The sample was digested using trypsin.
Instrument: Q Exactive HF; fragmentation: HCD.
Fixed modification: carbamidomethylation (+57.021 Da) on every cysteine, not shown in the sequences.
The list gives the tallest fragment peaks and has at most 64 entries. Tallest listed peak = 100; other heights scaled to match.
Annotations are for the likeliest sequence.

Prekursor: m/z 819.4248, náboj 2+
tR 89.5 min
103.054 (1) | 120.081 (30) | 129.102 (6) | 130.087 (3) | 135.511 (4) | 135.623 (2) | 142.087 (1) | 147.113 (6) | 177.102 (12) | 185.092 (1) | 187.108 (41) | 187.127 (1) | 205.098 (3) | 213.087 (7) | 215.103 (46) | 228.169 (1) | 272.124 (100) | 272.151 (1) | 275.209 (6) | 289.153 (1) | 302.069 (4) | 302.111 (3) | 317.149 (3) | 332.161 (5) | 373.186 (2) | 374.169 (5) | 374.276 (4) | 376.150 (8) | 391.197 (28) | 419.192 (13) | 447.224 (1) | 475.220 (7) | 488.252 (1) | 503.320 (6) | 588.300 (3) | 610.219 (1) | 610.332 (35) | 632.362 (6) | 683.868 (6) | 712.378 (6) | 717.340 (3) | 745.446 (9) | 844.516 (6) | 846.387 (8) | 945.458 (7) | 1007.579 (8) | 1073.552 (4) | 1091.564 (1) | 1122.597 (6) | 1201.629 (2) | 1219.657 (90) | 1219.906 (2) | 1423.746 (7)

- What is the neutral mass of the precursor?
  Neutral mass: 1636.835 Da; formula: (m/z − 1.00728) × 2.

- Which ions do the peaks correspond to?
  147.113	y1
275.209	y2
374.276	y3
503.320	y4
632.362	y5
745.446	y6
844.516	y7
1007.579	y8
1122.597	y9
1219.657	y10
610.332	y10²⁺
683.868	y11²⁺
1423.746	y12
712.378	y12²⁺
215.103	b2
272.124	b3
419.192	b4
129.102	y1-H2O
130.087	y1-NH3
187.108	a2
391.197	a4
177.102	int GF-CO
185.092	int PD-CO
205.098	int GF
213.087	int PD
228.169	int VK
376.150	int PDY
475.220	int PDYV
588.300	int PDYVL
120.081	F immonium

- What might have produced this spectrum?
  DVGFPDYVLEEVKK (almost certain, 99%)

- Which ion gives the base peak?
  Peak at m/z 272.124, assigned b3: the first 3 residues (DVG), charge 1+.

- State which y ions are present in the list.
  y1, y2, y3, y4, y5, y6, y7, y8, y9, y10, y11 and y12.

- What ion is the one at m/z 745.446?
  m/z 745.446, ion y6, the last 6 residues (LEEVKK), charge 1+.

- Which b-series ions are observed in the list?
  b2, b3 and b4.